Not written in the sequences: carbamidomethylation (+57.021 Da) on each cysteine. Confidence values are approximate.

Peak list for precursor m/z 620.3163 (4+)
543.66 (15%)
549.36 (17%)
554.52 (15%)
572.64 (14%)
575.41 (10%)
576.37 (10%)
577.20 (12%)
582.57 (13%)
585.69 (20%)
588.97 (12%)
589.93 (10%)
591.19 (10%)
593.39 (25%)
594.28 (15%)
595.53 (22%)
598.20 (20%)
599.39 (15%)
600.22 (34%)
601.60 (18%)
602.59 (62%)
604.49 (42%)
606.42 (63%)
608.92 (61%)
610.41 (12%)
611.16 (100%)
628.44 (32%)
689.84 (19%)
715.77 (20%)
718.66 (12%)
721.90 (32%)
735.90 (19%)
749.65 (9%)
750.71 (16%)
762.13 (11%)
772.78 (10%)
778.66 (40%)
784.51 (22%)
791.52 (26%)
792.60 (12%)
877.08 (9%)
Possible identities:
1) KQQASAITKEIHGHDVDGMDLGK, fairly confident
Modified residues: none
Theoretical neutral mass: 2477.2333 Da
Backbone bonds with an ion: 2 of 22
Measured neutral mass: 2477.236 Da
What each peak is:
b11^2+: 600.22
y14^2+: 762.13

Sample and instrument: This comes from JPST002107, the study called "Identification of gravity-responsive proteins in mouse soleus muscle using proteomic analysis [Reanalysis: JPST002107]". Organism: Mus musculus. Protein cleavage by trypsin. Source instrument: LTQ Orbitrap Elite. Expect fragment mass errors of up to 0.5 m/z.